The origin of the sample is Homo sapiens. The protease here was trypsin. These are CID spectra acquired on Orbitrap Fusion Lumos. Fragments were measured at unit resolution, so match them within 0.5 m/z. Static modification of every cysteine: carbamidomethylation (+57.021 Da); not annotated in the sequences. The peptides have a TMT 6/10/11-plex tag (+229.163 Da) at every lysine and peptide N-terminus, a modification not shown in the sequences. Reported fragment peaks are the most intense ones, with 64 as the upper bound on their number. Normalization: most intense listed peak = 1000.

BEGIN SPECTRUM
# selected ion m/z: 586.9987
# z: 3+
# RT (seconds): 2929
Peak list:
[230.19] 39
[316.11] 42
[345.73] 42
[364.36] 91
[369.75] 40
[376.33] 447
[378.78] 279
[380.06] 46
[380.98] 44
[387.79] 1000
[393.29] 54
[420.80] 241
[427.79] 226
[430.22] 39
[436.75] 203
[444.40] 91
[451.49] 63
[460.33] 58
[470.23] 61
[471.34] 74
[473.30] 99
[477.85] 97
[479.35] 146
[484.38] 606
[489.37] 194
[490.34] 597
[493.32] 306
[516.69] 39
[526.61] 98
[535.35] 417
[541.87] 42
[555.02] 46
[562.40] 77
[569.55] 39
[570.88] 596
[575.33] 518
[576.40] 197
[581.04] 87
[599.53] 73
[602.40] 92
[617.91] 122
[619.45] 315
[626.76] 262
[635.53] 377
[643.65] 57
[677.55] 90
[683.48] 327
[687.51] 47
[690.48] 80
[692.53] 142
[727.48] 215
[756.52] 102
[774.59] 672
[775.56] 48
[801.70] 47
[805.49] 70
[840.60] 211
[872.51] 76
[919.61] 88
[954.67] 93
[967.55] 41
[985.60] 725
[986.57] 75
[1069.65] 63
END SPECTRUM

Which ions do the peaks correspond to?
376.33	y1
490.34	y2
619.45	y3
690.48	y4
345.73	y4^2
805.49	y5
919.61	y6
460.33	y6^2
471.34	b2
599.53	b3
727.48	b4
364.36	b4^2
840.60	b5
420.80	b5^2
954.67	b6
477.85	b6^2
1069.65	b7
535.35	b7^2
570.88	b8^2
635.53	b9^2
692.53	b10^2
473.30	y2-NH3
602.40	y3-NH3
526.61	b7-H2O^2
683.48	b10-H2O^2

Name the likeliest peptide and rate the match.
1) LQQQLNDAENK - almost certain, 99%

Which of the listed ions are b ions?
b2, b3, b4, b5, b6, b7, b8, b9 and b10.

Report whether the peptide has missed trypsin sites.
No missed sites.

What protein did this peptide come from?
Centrosomal protein of 120 kDa (CEP120, Q8N960), residues 783 to 793.